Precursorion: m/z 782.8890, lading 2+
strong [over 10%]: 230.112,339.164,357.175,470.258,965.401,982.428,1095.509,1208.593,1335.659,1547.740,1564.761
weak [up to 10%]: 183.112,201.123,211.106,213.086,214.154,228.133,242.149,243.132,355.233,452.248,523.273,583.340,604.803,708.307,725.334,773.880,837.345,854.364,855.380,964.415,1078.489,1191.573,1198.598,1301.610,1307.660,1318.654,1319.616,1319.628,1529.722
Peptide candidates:
1. EVQLLQESDRHPN, 99%
Mods: none | Formula: C65H105N21O24 | Explained intensity: 91% | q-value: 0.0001 | Protein: Serine/threonine-protein kinase/endoribonuclease IRE2 (ERN2, Q76MJ5) | Location: 561-573 | Termini: one end was not made by the enzyme
Peak assignments:
* 201.123 = a2
* 211.106 = b2-18
* 213.086 = y2-17
* 214.154 = QL-28 internal
* 228.133 = VQ internal
* 230.112 = y2
* 242.149 = QL internal
* 339.164 = b3-18
* 355.233 = QLL internal
* 357.175 = b3
* 452.248 = b4-18
* 470.258 = b4
* 523.273 = y4
* 583.340 = b5
* 604.803 = y10^2+
* 708.307 = y6-17
* 725.334 = y6
* 773.880 = parent-18^2+
* 837.345 = y7-17
* 854.364 = y7
* 964.415 = y8-18
* 965.401 = y8-17
* 982.428 = y8
* 1078.489 = y9-17
* 1095.509 = y9
* 1191.573 = y10-17
* 1198.598 = b10
* 1208.593 = y10
* 1307.660 = a11
* 1319.628 = y11-17
* 1335.659 = b11
* 1564.761 = parent

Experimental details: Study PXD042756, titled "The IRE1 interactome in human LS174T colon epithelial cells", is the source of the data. Sample source (organism): Homo sapiens. Conditions of this sample: strain: LS174T; material: colon epithelial cell line. The proteins underwent trypsin digestion. The instrument in this experiment was Q Exactive. These are deconvoluted peaks, so an ion of higher charge, the precursor included, can appear at its 1+ m/z.